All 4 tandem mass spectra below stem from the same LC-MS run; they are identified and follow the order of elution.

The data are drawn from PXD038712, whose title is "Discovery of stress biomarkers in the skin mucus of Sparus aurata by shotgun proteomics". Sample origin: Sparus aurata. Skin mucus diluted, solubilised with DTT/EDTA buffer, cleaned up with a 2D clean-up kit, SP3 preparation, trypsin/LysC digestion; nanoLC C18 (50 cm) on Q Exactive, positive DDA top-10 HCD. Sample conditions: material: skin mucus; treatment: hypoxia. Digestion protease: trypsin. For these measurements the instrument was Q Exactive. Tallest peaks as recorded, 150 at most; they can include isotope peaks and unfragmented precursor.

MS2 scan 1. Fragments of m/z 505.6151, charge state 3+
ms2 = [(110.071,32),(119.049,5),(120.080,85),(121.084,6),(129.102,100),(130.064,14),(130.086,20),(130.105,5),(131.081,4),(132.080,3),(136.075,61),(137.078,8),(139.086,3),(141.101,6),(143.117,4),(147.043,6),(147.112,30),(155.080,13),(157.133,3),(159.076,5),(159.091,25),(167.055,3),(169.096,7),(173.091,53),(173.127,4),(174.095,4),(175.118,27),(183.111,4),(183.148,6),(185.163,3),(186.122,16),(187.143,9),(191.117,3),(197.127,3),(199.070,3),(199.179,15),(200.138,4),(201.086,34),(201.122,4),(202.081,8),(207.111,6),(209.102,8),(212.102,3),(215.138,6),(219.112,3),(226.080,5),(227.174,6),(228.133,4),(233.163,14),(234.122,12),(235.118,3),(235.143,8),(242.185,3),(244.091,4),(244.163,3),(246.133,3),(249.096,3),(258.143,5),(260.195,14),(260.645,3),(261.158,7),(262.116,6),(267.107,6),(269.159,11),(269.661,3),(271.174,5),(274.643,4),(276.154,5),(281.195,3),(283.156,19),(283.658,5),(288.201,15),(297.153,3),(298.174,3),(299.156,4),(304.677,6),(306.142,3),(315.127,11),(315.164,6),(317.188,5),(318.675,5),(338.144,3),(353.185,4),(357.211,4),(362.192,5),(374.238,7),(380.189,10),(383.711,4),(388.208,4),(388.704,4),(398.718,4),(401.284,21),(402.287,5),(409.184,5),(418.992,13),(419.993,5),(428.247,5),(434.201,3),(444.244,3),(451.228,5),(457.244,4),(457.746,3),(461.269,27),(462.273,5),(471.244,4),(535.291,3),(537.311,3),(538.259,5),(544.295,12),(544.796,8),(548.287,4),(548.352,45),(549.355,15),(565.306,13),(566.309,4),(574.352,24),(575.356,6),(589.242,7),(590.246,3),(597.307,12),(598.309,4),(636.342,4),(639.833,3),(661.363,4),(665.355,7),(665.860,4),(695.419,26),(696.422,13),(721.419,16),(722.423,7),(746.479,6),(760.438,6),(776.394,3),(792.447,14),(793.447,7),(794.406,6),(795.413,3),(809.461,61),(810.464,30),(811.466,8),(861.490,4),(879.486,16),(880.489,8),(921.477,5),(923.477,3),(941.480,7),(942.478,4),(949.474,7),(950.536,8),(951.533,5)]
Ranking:
1. GKLEHASAFLSNLK - 99%
Modified residues: none | Intensity explained: 41% | Neutral mass: 1513.823 Da
What each peak is: 129.102 y1-H2O | 120.080 immonium F | 110.071 immonium H | 147.112 y1 | 461.269 y4 | 574.352 y5 | 130.086 y1-NH3 | 283.156 b5++ | 721.419 y6 | 879.486 y8 | 186.122 b2 | 260.195 y2 | 565.306 b5 | 544.295 y10++ | 380.189 int(LEH) | 880.489 y8 isotope | 544.796 y10++ isotope | 169.096 b2-NH3 | 374.238 y3 | 665.355 y12++ | 941.480 b9 | 722.423 y6 isotope | 794.406 b8 | 121.084 immonium F isotope | 575.356 y5 isotope | 315.164 int(LSN) | 141.101 b3-H2O++ | 462.273 y4 isotope | 451.228 int(LEHA) | 362.192 b7++ | 283.658 b5++ isotope | 130.105 y1-H2O isotope | 428.247 b4 | 318.675 b6++ | 274.643 b5-NH3++ | 471.244 b9++ | 566.309 b5 isotope | 388.704 b8-H2O++ | 357.211 y3-NH3 | 353.185 b7-H2O++ | 636.342 b6 | 942.478 b9 isotope | 665.860 y12++ isotope | 537.311 a5 | 795.413 b8 isotope | 242.185 y2-H2O | 338.144 int(EHA) | 535.291 y10-H2O++ | 281.195 b3-H2O | 306.142 int(SAF) | 444.244 y4-NH3 | 776.394 b8-H2O | 297.153 int(LSN-H2O)

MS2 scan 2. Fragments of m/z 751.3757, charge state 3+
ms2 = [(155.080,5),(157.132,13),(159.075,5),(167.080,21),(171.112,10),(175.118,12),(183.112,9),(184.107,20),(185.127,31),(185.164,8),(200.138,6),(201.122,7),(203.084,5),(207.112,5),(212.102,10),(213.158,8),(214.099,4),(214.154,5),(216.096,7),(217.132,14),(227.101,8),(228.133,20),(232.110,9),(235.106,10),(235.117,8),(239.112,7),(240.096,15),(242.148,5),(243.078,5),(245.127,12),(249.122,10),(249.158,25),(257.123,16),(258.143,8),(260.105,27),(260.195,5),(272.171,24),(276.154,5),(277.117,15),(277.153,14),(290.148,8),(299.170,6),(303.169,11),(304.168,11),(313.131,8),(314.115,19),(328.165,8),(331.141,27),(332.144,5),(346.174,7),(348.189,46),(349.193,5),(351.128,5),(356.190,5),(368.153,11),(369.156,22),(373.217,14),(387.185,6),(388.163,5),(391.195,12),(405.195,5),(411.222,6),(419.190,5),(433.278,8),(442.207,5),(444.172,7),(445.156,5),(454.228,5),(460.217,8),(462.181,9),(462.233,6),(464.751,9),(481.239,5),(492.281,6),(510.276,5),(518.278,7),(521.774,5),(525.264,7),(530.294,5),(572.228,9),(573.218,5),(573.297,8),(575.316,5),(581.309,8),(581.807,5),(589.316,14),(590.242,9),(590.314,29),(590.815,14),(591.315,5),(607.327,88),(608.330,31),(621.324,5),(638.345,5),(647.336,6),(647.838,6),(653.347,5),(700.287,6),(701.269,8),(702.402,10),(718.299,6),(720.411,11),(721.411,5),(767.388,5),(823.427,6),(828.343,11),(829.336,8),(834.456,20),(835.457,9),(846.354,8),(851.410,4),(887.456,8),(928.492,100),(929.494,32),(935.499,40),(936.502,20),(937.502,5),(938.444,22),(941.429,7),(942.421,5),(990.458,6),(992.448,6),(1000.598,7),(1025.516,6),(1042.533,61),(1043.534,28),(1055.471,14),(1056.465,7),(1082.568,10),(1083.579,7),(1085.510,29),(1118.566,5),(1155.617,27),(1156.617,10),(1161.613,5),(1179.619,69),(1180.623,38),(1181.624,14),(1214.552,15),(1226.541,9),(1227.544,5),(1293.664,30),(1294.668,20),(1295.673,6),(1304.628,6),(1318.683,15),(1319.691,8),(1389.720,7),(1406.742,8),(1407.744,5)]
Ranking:
1. QMAMQQQINPFTNLPHTPR - 99%
Modified residues: none | Intensity explained: 54% | Neutral mass: 2251.105 Da
What each peak is: 607.327 y5 | 1179.619 y10 | 935.499 y8 | 1180.623 y10 isotope | 608.330 y5 isotope | 1293.664 y11 | 590.314 y10++ | 260.105 b2 | 331.141 b3 | 272.171 y2 | 834.456 y7 | 184.107 int(NP-CO) | 1294.668 y11 isotope | 228.133 int(IN) | 936.502 y8 isotope | 314.115 b3-NH3 | 257.123 int(QQ) | 217.132 int(PF-CO) | 589.316 y5-H2O | 373.217 y3 | 590.815 y10++ isotope | 1181.624 y10 2nd isotope | 1055.471 b9-H2O | 175.118 y1 | 245.127 int(PF) | 720.411 y6 | 828.343 b7-H2O | 304.168 y5++ | 212.102 int(NP) | 1082.568 y9 | 249.122 int(FT) | 702.402 y6-H2O | 232.110 a2 | 462.181 b4 | 572.228 b5-H2O | 590.242 b5 | 835.457 y7 isotope | 573.297 int(PFTNL) | 581.309 y10-H2O++ | 235.117 int(PH) | 313.131 b3-H2O | 846.354 b7 | 460.217 int(NPFT) | 328.165 int(PFT-H2O) | 701.269 b6-NH3 | 887.456 y15-NH3++ | 1406.742 y12 | 444.172 b4-H2O | 1389.720 y12-NH3 | 239.112 int(HT) | 941.429 b8-H2O | 216.096 int(TN) | 346.174 int(PFT) | 1056.465 b9-H2O isotope | 1083.579 y9 isotope | 1295.673 y11 2nd isotope | 823.427 y14-NH3++ | 200.138 int(IN-CO) | 718.299 b6 | 647.336 y11++ | 647.838 y11++ isotope | 700.287 b6-H2O | 243.078 b2-NH3 | 510.276 y4 | 573.218 b5-NH3 | 203.084 int(MA) | 388.163 int(MQQ) | 937.502 y8 2nd isotope | 242.148 int(QI) | 581.807 y10-H2O++ isotope | 332.144 b3 isotope | 1407.744 y12 isotope | 445.156 b4-NH3 | 214.154 int(QI-CO) | 591.315 y10++ 2nd isotope | 1161.613 y10-H2O | 721.411 y6 isotope | 356.190 y3-NH3
Likely also present: IAYINPELALEEK [z=2] - 185.127 b2 | 276.154 y2 | 348.189 b3 | 405.195 y3 | 518.278 y4 | 575.316 b5 | 928.492 y8 | 1042.533 y9 | 1155.617 y10 | 1318.683 y11

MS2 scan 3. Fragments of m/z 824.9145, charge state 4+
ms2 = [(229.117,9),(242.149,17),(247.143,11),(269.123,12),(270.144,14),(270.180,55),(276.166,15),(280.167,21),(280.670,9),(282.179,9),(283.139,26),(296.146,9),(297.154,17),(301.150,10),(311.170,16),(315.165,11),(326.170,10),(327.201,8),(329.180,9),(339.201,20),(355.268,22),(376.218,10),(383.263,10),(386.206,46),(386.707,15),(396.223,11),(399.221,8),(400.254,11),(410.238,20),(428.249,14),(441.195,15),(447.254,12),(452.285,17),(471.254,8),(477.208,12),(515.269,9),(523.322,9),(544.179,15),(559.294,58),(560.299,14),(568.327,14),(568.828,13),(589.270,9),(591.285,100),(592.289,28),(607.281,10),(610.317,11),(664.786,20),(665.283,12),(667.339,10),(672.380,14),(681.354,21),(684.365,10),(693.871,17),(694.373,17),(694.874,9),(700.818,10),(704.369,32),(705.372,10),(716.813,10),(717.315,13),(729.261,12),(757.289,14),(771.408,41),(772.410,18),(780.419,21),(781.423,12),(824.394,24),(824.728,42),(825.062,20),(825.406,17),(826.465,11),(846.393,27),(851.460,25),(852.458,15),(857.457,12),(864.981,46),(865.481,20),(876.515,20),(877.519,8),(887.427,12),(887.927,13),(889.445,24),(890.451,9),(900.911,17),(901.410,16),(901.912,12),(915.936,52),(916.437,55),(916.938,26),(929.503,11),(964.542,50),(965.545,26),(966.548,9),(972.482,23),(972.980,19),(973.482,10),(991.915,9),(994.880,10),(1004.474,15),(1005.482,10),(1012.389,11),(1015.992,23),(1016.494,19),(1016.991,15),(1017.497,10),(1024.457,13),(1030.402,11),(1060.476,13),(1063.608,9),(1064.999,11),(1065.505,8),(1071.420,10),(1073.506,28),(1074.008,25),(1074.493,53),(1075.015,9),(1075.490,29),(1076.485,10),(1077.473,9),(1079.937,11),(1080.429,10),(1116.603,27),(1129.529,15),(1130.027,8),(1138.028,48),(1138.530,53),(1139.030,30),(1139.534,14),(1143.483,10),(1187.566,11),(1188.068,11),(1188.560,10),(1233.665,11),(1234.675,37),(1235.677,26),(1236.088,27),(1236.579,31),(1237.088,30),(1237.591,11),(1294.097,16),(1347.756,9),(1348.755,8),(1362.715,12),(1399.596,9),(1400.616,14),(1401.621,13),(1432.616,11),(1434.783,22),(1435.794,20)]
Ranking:
1. LGASVLGIDPVEDSIGTAQLHSSYDPDLRDR - 90%
Modified residues: none | Intensity explained: 37% | Neutral mass: 3295.629 Da
What each peak is: 916.437 y16++ isotope | 270.180 int(VLG) | 1138.530 y20++ isotope | 915.936 y16++ | 1138.028 y20++ | 386.206 y6++ | 771.408 y6 | 1236.579 y22++ isotope | 1237.088 y22++ 2nd isotope | 1139.030 y20++ 2nd isotope | 1073.506 y19++ | 1236.088 y22++ | 916.938 y16++ 2nd isotope | 283.139 int(TAQ-H2O) | 1074.008 y19++ isotope | 1015.992 y18++ | 972.482 y17++ | 280.167 y4++ | 410.238 b5-H2O | 972.980 y17++ isotope | 1016.494 y18++ isotope | 772.410 y6 isotope | 242.149 b3 | 311.170 b4-H2O | 441.195 int(DPVE) | 1016.991 y18++ 2nd isotope | 386.707 y6++ isotope | 1139.534 y20++ 3rd isotope | 428.249 b5 | 887.927 y15++ isotope | 887.427 y15++ | 1188.068 y21++ isotope | 400.254 a5 | 1187.566 y21++ | 1237.591 y22++ 3rd isotope | 1064.999 y19-NH3++ | 315.165 int(GASV) | 1188.560 y21++ 2nd isotope | 326.170 int(IDP) | 1017.497 y18++ 3rd isotope | 383.263 int(VLGI) | 301.150 int(TAQ) | 973.482 y17++ 2nd isotope | 329.180 b4 | 523.322 b6-H2O | 296.146 y7+++ | 280.670 y4++ isotope | 399.221 int(LGID) | 1065.505 y19-NH3++ isotope

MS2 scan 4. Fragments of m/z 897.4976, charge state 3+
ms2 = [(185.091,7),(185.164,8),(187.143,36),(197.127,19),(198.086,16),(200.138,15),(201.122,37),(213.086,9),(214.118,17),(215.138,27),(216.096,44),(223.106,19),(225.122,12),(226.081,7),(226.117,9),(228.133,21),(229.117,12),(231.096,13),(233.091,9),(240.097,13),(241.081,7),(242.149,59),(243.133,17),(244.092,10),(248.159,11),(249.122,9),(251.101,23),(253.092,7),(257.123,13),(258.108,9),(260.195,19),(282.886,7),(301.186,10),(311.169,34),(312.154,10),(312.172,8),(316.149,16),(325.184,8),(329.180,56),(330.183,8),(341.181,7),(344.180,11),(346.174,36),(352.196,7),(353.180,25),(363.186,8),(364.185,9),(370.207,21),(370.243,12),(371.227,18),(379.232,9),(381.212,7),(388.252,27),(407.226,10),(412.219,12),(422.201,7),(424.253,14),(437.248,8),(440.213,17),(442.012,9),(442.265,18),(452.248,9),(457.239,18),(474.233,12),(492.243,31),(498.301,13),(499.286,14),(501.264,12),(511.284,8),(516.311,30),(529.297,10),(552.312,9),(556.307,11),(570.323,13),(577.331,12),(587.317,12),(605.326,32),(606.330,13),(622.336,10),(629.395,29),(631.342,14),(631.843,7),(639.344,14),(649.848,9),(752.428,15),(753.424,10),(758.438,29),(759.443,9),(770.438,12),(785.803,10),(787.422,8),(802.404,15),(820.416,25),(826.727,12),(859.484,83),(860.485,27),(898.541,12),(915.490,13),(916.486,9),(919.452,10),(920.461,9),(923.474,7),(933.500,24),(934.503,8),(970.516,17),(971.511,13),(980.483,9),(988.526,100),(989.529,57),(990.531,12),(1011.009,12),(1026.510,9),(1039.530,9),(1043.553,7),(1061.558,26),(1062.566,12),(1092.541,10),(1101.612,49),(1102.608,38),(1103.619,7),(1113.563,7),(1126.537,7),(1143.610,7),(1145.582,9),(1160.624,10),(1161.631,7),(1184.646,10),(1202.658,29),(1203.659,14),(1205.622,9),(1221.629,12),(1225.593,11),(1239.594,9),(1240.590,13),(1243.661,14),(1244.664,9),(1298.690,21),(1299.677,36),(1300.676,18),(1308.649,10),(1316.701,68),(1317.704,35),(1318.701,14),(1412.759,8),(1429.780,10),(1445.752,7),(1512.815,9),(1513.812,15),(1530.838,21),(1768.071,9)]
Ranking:
1. YSLQLSQLQVTINTLETELQQLK - 90%
Modified residues: none | Intensity explained: 71% | Neutral mass: 2689.471 Da
What each peak is: 988.526 y8 | 859.484 y7 | 1316.701 y11 | 242.149 int(LQ) | 989.529 y8 isotope | 329.180 int(SLQ) | 1101.612 y9 | 216.096 int(SQ) | 1102.608 y9 isotope | 201.122 int(SL) | 1299.677 y11-NH3 | 187.143 int(TI-CO) | 346.174 b3-H2O | 1317.704 y11 isotope | 311.169 int(SLQ-H2O) | 605.326 b5 | 492.243 b4 | 516.311 y4 | 1202.658 y10 | 758.438 y6 | 629.395 y5 | 215.138 int(TI) | 388.252 y3 | 860.485 y7 isotope | 1061.558 b9 | 820.416 b7 | 933.500 b8 | 251.101 b2 | 370.207 int(QLQ) | 1298.690 y11-H2O | 228.133 int(QV) | 1530.838 y13 | 260.195 y2 | 223.106 a2 | 197.127 int(TI-H2O) | 1300.676 y11-NH3 isotope | 457.239 int(QLSQ) | 442.265 int(SLQL) | 371.227 y3-NH3 | 243.133 int(LE) | 970.516 y8-H2O | 198.086 int(SQ-H2O) | 200.138 int(QV-CO) | 1513.812 y13-NH3 | 802.404 b7-H2O | 1318.701 y11 2nd isotope | 499.286 y4-NH3 | 1243.661 b11-H2O | 1203.659 y10 isotope | 257.123 int(QQ) | 606.330 b5 isotope | 498.301 y4-H2O | 915.490 b8-H2O | 231.096 int(ET) | 225.122 int(LE-H2O) | 370.243 y3-H2O | 577.331 a5 | 474.233 b4-H2O | 587.317 b5-H2O | 990.531 y8 2nd isotope | 1062.566 b9 isotope | 344.180 int(TLE) | 1160.624 b10 | 1429.780 y12 | 1184.646 y10-H2O | 1512.815 y13-H2O | 916.486 b8-H2O isotope | 233.091 b2-H2O | 364.185 b3 | 213.086 int(ET-H2O) | 1244.664 b11-H2O isotope | 759.443 y6 isotope | 649.848 y11-H2O++ | 330.183 int(SLQ) isotope | 312.172 int(SLQ-H2O) isotope | 1412.759 y12-NH3 | 934.503 b8 isotope | 1103.619 y9 2nd isotope | 1161.631 b10 isotope